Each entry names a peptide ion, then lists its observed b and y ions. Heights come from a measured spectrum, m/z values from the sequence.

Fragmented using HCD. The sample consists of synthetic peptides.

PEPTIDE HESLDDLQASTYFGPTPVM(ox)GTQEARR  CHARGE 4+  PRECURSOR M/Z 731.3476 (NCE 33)
175.119, int 26 [y1]
267.109, int 13 [b2]
402.257, int 5 [y3]
405.685, int 18 [b7++]
453.566, int 3 [y12+++]
467.225, int 8 [b4]
469.714, int 10 [b8++]
505.233, int 9 [b9++]
580.796, int 17 [y10++]
582.252, int 16 [b5]
679.846, int 24 [y12++]
697.279, int 100 [b6]
708.357, int 60 [y13++]
781.891, int 56 [y14++]
810.363, int 40 [b7]
817.427, int 6 [y7]
863.422, int 26 [y15++]
913.946, int 13 [y16++]
938.421, int 21 [b8]
957.462, int 15 [y17++]
964.463, int 4 [y8]
992.981, int 11 [y18++]
1009.458, int 13 [b9]

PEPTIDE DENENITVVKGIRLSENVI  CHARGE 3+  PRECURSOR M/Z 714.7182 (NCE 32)
132.102, int 53 [y1]
231.170, int 10 [y2]
245.077, int 48 [b2]
359.120, int 10 [b3]
488.162, int 6 [b4]
600.299, int 6 [b11++]
602.205, int 6 [b5]
663.909, int 5 [y12++]
770.975, int 6 [y14++]
827.996, int 20 [y15++]
834.949, int 19 [b15++]
892.517, int 22 [y16++]
899.471, int 15 [b16++]
949.539, int 52 [y17++]
956.492, int 100 [b17++]
1000.579, int 18 [y9]
1006.026, int 15 [b18++]
1128.674, int 11 [y10]
1227.742, int 12 [y11]
1427.858, int 5 [y13]

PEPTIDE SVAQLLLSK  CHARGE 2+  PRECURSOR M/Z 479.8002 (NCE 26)
147.113, int 2 [y1]
187.108, int 33 [b2]
234.145, int 6 [y2]
258.145, int 5 [b3]
347.229, int 7 [y3]
351.231, int 1 [y6++]
386.203, int 2 [b4]
386.750, int 6 [y7++]
436.284, int 2 [y8++]
460.313, int 7 [y4]
499.287, int 2 [b5]
573.397, int 15 [y5]
612.372, int 1 [b6]
701.456, int 14 [y6]
725.456, int 1 [b7]
772.493, int 100 [y7]
871.561, int 1 [y8]

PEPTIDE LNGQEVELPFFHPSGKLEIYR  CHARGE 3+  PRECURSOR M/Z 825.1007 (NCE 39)
175.119, int 11 [y1]
228.134, int 13 [b2]
285.156, int 12 [b3]
338.182, int 3 [y2]
413.214, int 1 [b4]
451.266, int 11 [y3]
531.801, int 5 [y9++]
580.309, int 4 [y4]
600.330, int 6 [y10++]
673.864, int 1 [y11++]
693.393, int 4 [y5]
747.399, int 2 [y12++]
795.925, int 9 [y13++]
821.488, int 2 [y6]
852.467, int 2 [y14++]
878.509, int 7 [y7]
965.541, int 11 [y8]
1062.594, int 100 [y9]
1199.653, int 18 [y10]
1346.722, int 5 [y11]
1493.790, int 4 [y12]
1590.843, int 12 [y13]
1703.927, int 1 [y14]
1832.969, int 1 [y15]

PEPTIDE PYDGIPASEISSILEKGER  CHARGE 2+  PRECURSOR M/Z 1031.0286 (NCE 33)
175.119, int 6 [y1]
261.123, int 14 [b2]
304.162, int 1 [y2]
361.183, int 5 [y3]
376.150, int 34 [b3]
433.172, int 65 [b4]
489.278, int 8 [y4]
546.256, int 25 [b5]
618.321, int 4 [y5]
714.346, int 2 [b7]
731.405, int 6 [y6]
758.404, int 34 [y14++]
814.946, int 2 [y15++]
843.457, int 2 [y16++]
844.489, int 2 [y7]
900.971, int 4 [y17++]
931.521, int 5 [y8]
1018.553, int 11 [y9]
1131.637, int 8 [y10]
1260.679, int 5 [y11]
1347.711, int 10 [y12]
1418.749, int 4 [y13]
1515.801, int 100 [y14]

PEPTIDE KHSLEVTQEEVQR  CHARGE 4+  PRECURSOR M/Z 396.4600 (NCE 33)
175.119, int 70 [y1]
201.627, int 6 [y3++]
266.161, int 15 [b2]
298.164, int 7 [b5++]
303.178, int 85 [y2]
347.698, int 13 [b6++]
353.193, int 4 [b3]
398.222, int 12 [b7++]
402.246, int 100 [y3]
462.251, int 6 [b8++]
466.277, int 3 [b4]
526.772, int 5 [b9++]
531.289, int 48 [y4]
595.320, int 24 [b5]
660.331, int 16 [y5]
694.388, int 23 [b6]
795.436, int 7 [b7]
923.495, int 5 [b8]

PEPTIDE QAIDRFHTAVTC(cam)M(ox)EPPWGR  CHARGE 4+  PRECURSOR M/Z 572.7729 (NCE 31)
175.119, int 5 [y1]
200.103, int 1 [b2]
232.140, int 3 [y2]
258.140, int 6 [y4++]
306.666, int 30 [y5++]
313.187, int 1 [b3]
414.219, int 1 [b11+++]
418.220, int 3 [y3]
434.725, int 2 [b7++]
485.249, int 3 [b8++]
515.273, int 39 [y4]
520.767, int 10 [b9++]
570.301, int 13 [b10++]
612.325, int 100 [y5]
620.825, int 10 [b11++]
700.841, int 7 [b12++]
741.368, int 7 [y6]
774.358, int 4 [b13++]
838.880, int 3 [b14++]
868.442, int 2 [b7]
888.403, int 1 [y7]
1139.596, int 3 [b10]
1240.643, int 1 [b11]

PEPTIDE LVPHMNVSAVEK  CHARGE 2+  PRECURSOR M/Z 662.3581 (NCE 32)
147.113, int 9 [y1]
213.160, int 6 [b2]
276.155, int 6 [y2]
375.224, int 2 [y3]
446.261, int 1 [y4]
507.755, int 41 [y9++]
533.293, int 5 [y5]
556.282, int 100 [y10++]
578.312, int 1 [b5]
605.816, int 3 [y11++]
632.361, int 2 [y6]
692.355, int 2 [b6]
746.404, int 10 [y7]
877.445, int 28 [y8]
878.455, int 8 [b8]
949.492, int 2 [b9]
1014.504, int 7 [y9]
1048.561, int 1 [b10]
1111.556, int 15 [y10]
1177.603, int 1 [b11]